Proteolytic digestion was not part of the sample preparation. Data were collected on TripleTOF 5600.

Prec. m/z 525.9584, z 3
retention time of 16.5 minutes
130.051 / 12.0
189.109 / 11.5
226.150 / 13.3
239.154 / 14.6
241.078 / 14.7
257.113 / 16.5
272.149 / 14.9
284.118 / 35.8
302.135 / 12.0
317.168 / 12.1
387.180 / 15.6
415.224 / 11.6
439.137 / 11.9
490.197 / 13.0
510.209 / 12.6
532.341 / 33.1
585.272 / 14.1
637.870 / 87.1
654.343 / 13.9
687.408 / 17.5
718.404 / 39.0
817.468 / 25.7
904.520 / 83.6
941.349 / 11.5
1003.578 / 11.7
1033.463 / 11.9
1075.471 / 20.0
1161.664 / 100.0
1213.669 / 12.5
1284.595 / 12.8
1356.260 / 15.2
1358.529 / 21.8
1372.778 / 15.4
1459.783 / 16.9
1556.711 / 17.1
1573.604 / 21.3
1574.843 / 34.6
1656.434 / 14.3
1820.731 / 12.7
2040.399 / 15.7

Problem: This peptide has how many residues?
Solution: It contains 16 residues.

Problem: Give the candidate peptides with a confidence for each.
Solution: DSVLGTVSVADTKGVK, probability 99%

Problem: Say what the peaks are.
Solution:
m/z 532.341: y5
m/z 718.404: y7
m/z 817.468: y8
m/z 904.520: y9
m/z 1003.578: y10
m/z 1161.664: y12
m/z 637.870: y13(2+)
m/z 687.408: y14(2+)
m/z 302.135: b3
m/z 415.224: b4
m/z 654.343: b7-H2O

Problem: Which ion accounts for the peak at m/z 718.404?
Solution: The ion y7 accounts for m/z 718.404: the last 7 residues (ADTKGVK), charge 1+.